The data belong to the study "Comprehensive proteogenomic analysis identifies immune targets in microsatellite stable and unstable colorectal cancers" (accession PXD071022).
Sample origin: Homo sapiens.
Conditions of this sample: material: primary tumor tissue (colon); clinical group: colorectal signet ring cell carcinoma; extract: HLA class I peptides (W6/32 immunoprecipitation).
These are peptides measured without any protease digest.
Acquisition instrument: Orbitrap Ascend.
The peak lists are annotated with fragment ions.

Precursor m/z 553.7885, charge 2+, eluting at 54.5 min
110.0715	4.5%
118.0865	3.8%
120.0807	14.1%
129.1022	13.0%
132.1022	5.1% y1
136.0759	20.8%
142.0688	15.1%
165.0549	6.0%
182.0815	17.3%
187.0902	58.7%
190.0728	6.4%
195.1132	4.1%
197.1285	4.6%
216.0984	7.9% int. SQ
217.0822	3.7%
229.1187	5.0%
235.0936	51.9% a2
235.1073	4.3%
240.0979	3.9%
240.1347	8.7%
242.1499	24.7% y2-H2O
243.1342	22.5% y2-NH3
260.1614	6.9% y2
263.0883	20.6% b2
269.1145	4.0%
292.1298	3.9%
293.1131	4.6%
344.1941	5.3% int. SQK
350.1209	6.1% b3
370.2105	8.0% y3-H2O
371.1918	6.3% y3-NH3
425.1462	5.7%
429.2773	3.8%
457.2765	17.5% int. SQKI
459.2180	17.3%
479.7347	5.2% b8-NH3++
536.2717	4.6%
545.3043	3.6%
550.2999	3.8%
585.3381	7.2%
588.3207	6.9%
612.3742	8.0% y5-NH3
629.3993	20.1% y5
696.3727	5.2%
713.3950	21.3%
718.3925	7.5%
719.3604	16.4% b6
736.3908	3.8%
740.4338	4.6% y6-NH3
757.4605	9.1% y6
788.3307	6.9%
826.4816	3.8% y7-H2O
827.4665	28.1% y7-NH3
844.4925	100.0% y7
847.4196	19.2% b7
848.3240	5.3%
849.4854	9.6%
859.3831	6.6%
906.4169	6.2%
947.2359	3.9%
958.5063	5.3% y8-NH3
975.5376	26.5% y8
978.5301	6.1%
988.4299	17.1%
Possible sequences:
* MMSQKIQQL (0.99)
Modified residues: none | Chemical formula: C46H83N13O14S2 | Mass error: +0.1 ppm | Explained intensity: 54% | Cleavages seen: 7 of 8 | Protein match: Prefoldin subunit 5 (PFDN5, Q99471) | Species: Homo sapiens | Precursor neutral mass: 1105.562 Da